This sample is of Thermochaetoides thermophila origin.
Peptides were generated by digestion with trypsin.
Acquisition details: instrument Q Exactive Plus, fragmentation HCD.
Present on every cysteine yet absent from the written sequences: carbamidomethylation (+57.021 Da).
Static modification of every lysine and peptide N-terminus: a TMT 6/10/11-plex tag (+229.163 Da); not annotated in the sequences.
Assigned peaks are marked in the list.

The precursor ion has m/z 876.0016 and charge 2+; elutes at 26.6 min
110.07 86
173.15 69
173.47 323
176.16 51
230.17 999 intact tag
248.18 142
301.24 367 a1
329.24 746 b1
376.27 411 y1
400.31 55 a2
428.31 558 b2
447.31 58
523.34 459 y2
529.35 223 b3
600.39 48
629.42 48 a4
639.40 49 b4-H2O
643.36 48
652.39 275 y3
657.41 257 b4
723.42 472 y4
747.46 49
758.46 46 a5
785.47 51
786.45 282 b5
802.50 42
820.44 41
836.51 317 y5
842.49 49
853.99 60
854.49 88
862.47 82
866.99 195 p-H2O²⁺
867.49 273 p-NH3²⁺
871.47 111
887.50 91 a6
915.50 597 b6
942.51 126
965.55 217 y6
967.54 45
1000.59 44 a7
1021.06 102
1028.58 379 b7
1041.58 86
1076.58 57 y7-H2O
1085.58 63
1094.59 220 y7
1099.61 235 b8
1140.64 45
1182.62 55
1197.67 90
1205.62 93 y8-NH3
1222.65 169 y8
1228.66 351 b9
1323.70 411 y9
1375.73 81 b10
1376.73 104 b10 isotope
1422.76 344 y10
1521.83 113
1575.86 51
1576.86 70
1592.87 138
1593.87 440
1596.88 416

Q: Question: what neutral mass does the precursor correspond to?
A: Mass (neutral) 1749.989 Da, computed as (m/z − 1.00728) × 2.

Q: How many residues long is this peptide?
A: The peptide is 11 residues long.

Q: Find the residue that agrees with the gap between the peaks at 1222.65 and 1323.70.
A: The peaks are 101.05 apart, matching threonine (T) with residue mass 101.05.

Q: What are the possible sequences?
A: VVTQEEIAEFK
Estimated confidence: 0.99